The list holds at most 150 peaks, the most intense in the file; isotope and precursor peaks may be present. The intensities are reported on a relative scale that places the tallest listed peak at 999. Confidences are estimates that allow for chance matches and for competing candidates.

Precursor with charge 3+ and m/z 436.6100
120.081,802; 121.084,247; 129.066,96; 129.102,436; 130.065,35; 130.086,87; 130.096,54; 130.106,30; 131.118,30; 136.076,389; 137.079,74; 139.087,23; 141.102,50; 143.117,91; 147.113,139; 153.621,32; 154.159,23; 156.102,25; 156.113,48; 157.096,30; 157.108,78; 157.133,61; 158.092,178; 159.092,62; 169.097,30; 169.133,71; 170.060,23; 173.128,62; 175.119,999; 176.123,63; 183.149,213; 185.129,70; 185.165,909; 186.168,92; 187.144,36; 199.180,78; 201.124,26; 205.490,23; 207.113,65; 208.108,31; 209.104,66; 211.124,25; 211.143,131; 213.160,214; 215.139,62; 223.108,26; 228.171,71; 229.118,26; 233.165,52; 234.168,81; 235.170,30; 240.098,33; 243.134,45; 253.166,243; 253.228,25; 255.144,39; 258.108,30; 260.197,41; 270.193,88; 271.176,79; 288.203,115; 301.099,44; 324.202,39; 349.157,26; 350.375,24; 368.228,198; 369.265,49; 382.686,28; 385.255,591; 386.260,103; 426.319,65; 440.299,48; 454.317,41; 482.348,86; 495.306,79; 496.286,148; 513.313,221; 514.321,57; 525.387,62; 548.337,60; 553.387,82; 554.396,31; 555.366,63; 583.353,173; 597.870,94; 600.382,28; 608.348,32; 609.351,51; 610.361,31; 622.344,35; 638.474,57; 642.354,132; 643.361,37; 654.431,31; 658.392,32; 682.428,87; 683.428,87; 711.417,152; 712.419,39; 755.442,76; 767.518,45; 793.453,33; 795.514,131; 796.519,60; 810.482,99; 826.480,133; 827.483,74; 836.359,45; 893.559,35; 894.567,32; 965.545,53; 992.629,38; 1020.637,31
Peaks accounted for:
- 175.119: y1 +R
- 288.203: y2 +L
- 385.255: y3 +P
- 513.313: y4 +Q
- 642.354: y5 +E
- 755.442: y6 +L
- 826.480: y7 +A
- 548.337: y9++ +LR
- 597.870: y10++ +V
- 213.160: b2 +IV
- 482.348: b4 +LR
- 553.387: b5 +A
- 795.514: b7 +LE
- 1020.637: b9 +QP
- 157.108: y1-H2O
- 158.092: y1-NH3
- 270.193: y2-H2O
- 271.176: y2-NH3
- 368.228: y3-NH3
- 495.306: y4-H2O
- 496.286: y4-NH3
- 965.545: y8-NH3
- 233.165: b4-NH3++
- 185.165: a2
- 525.387: a5
- 767.518: a7
- 992.629: a9
- 157.133: int(AL-CO)
- 183.149: int(PL-CO)
- 185.129: int(AL)
- 211.143: int(PL)
- 215.139: int(LE-CO)
- 240.098: int(EQ-H2O)
- 243.134: int(LE)
- 258.108: int(EQ)
- 440.299: int(VLRA)
- 454.317: int(LRAL)
- 176.123: y1 M+1
- 186.168: a2 M+1
- 386.260: y3 M+1
- 643.361: y5 M+1
- 796.519: b7 M+1
- 827.483: y7 M+1
Best match: IVLRALEQPLR (confidence 0.99)
Modified residues: none
Formula: C59H106N18O15
Matched intensity: 53%
Bonds covered: 9 of 10
Measured neutral mass: 1306.808 Da

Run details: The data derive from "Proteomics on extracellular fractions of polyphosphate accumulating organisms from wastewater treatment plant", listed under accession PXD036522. Conditions of this sample: organism: polyphosphate accumulating organism enrichment (Ca. Accumulibacter, Dechloromonas); material: extracellular polymeric substances of enrichment biomass; treatment: 13C-acetate labelling; medium: mineral medium with acetate and yeast extract; setting: anaerobic-aerobic sequencing batch reactor, end of aerobic phase; extract: alkaline EPS extraction (0.1 M NaOH, 80 °C). Proteins were proteolysed with trypsin. MS2 spectra: HCD, acquired on Q Exactive.